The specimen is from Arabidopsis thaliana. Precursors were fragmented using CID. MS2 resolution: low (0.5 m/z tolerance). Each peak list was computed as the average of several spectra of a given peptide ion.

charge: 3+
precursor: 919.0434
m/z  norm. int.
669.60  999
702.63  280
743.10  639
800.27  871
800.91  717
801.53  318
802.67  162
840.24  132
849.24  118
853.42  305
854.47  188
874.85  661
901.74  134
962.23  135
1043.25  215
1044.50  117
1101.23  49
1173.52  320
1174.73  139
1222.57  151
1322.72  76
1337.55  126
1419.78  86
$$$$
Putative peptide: HRSNGYGDDGYDFDGS(ph)DDEIATLK(me2)
Estimated confidence: low, 55%
Not ruled out: HRSNGYGDDGYDFDGSDDEIAT(ph)LK(me2) - very low, 20%; HRS(ph)NGYGDDGYDFDGSDDEIATLK(me2) - very low, 5%
Marked peaks, assuming the first: b(12)++ = 669.60, y(6) = 702.63, b(13)++ = 743.10, b(14)++ = 800.27, y(14)-H2O++ or y(14)-NH3++ = 840.24, y(14)++ = 849.24, b(19)-H3PO4++ = 1043.25, y(11)-H3PO4 = 1173.52, b(11) = 1222.57, b(12) = 1337.55